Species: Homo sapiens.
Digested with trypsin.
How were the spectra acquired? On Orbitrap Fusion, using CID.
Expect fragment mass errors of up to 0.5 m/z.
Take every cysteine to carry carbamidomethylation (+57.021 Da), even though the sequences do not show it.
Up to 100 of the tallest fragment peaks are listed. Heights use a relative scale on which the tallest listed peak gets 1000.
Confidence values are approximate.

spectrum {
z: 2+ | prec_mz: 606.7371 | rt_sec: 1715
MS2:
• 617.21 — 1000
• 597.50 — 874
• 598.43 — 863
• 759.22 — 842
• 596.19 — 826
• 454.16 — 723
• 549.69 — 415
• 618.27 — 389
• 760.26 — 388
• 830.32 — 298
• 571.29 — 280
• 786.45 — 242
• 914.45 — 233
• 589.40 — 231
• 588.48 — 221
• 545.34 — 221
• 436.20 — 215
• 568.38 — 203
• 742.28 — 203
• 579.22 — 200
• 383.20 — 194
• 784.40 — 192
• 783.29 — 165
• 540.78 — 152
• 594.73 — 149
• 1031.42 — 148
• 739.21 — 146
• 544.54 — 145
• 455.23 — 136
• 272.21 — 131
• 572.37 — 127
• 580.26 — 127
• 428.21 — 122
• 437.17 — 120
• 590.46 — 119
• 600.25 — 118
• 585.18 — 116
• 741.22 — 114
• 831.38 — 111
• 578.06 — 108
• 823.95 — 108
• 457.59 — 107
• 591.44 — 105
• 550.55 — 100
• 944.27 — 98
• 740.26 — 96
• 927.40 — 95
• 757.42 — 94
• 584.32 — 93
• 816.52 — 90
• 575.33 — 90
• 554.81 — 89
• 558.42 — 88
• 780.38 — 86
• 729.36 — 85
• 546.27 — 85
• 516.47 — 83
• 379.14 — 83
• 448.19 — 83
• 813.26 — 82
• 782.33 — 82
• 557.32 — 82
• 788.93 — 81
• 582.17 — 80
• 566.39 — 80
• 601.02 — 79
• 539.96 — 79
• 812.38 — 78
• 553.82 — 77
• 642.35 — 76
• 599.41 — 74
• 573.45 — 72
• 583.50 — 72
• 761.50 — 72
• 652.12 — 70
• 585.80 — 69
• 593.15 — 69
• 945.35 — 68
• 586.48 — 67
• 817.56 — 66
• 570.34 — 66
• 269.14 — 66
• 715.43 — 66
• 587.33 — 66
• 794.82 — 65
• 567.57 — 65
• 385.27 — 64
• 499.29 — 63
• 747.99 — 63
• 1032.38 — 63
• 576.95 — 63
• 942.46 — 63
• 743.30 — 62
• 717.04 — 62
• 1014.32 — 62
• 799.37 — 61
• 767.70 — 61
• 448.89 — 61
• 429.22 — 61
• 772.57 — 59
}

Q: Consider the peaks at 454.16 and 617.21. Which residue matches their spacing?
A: Gap of 163.05 observed, consistent with residue mass 163.06 for tyrosine (Y).

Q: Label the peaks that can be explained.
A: 269.14 = y2+ | 383.20 = y3+ | 436.20 = y4-H2O+ | 454.16 = y4+ | 455.23 = y4+ M+1 | 596.19 = b5+ | 597.50 = p-H2O++ | 600.25 = y5-NH3+ | 617.21 = y5+ | 618.27 = y5+ M+1 | 741.22 = b6-H2O+ | 759.22 = b6+ | 760.26 = b6+ M+1 | 780.38 = y6+ | 812.38 = b7-H2O+ | 813.26 = b7-NH3+ | 830.32 = b7+ | 831.38 = b7+ M+1 | 944.27 = b8+ | 945.35 = b8+ M+1 | 1014.32 = b9-NH3+ | 1031.42 = b9+ | 1032.38 = b9+ M+1

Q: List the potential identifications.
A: GTCNYYANSY (near certain)